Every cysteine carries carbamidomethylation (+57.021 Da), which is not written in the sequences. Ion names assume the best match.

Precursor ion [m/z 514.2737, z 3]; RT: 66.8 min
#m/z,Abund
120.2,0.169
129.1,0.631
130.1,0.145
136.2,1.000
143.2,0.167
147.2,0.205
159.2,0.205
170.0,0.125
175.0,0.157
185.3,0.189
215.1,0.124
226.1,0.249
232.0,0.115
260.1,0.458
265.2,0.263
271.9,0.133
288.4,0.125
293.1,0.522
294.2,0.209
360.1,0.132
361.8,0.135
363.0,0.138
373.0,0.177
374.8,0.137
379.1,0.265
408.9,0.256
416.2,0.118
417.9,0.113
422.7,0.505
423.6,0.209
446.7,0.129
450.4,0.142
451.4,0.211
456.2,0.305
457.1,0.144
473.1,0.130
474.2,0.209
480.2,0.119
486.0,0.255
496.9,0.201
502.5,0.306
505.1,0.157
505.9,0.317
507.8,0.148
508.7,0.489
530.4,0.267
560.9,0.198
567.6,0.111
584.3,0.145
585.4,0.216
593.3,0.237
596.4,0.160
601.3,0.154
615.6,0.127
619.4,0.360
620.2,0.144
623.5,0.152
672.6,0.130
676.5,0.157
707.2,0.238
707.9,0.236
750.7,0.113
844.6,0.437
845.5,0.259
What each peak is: 147.2 [y1 +K] | 260.1 [y2 +L] | 619.4 [y5 +PFD] | 844.6 [y7 +PK] | 422.7 [y7++] | 560.9 [y9++ +YL] | 707.2 [y11++ +YE] | 129.1 [b2 +GA] | 584.3 [b5 +YEY] | 508.7 [prec-H2O+++] | 120.2 [Imm-F] | 136.2 [Imm-Y] | 620.2 [y5 iso1] | 845.5 [y7 iso1]
Peptide: GAYEYLPKPFDLK
P(correct): 99%
PTMs: none
Formula: C75H109N15O20
Error: +1.3 ppm
Cleavages seen: 7 of 12
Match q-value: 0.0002
Protein: DNA-binding transcriptional regulator NtrC (glnG, A0A1S1P8H2)
Protein positions: 97-109
Order not shown by the fragments: G1-A2, Y3-E4, P7-K8, P9-D11

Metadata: Biological source: Methylorubrum extorquens PA1. Recorded for this sample: strain: PA1; material: bacterial cells; setting: in planta (Arabidopsis thaliana phyllosphere). Cleavage enzyme: trypsin. Spectra were recorded on Orbitrap Fusion using HCD fragmentation. Fragment m/z values are accurate only to about 0.5.